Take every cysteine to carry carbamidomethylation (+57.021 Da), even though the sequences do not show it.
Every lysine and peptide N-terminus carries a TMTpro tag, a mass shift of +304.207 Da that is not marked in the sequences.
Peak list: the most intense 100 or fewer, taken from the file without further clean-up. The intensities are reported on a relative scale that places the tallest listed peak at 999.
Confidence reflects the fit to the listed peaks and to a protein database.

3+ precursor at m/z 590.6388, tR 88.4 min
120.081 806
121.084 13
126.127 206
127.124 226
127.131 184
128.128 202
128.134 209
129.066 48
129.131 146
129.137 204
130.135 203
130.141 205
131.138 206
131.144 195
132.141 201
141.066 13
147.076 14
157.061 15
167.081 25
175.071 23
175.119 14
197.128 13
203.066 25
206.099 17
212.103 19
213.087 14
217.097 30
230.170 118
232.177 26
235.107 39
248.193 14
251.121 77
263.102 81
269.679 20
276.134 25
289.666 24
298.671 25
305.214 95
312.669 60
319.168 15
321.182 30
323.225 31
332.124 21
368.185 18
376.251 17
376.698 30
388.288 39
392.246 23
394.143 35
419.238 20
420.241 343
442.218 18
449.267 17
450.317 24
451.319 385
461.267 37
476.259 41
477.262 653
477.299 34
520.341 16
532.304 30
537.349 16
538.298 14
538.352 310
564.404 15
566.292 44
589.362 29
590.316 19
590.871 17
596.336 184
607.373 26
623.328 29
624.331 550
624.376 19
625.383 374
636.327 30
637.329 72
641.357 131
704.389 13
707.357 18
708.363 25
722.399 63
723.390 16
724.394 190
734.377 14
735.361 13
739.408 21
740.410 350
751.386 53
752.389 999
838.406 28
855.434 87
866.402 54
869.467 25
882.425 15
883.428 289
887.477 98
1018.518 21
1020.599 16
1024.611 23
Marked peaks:
mz,ion
451.319,y1+ +K
538.352,y2+ +S
269.679,y2++
625.383,y3+ +S
740.410,y4+ +D
887.477,y5+ +F
1018.518,y6+ +M
420.241,b1+ +N(+0.98)
477.262,b2+ +G
624.331,b3+ +F
752.389,b4+ +Q
883.428,b5+ +M
520.341,y2-H2O+
607.373,y3-H2O+
722.399,y4-H2O+
723.390,y4-NH3+
869.467,y5-H2O+
734.377,b4-H2O+
735.361,b4-NH3+
866.402,b5-NH3+
392.246,a1+
449.267,a2+
596.336,a3+
724.394,a4+
855.434,a5+
147.076,int SS-CO
157.061,int SS-H2O
175.071,int SS
203.066,int DS
235.107,int FD-CO
263.102,int FD
276.134,int FQ
394.143,int MFD
120.081,Imm-F
305.214,tag ion
126.127,reporter
127.124,reporter
127.131,reporter
128.128,reporter
128.134,reporter
129.131,reporter
129.137,reporter
130.135,reporter
130.141,reporter
131.138,reporter
131.144,reporter
132.141,reporter
121.084,Imm-F M+1
Best match: N(+0.98)GFQMFDSSK (99%)
Modified residues: deamidation on N1
Chemical formula: C66[13C]14H122N14[15N]4O24S
Theoretical neutral mass: 1768.8951 Da
Mass error: -0.3 ppm
Explained intensity: 84%
Bonds covered: 9 of 9
Taxon: Mus musculus
Precursor neutral mass: 1768.895 Da

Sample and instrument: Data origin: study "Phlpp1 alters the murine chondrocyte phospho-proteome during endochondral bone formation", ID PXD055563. Species: Mus musculus. Sample conditions: material: chondrocytes; extract: total protein (unenriched); fraction: 06. The peptides come from proteins digested with trypsin. Data acquired on Orbitrap Fusion Lumos.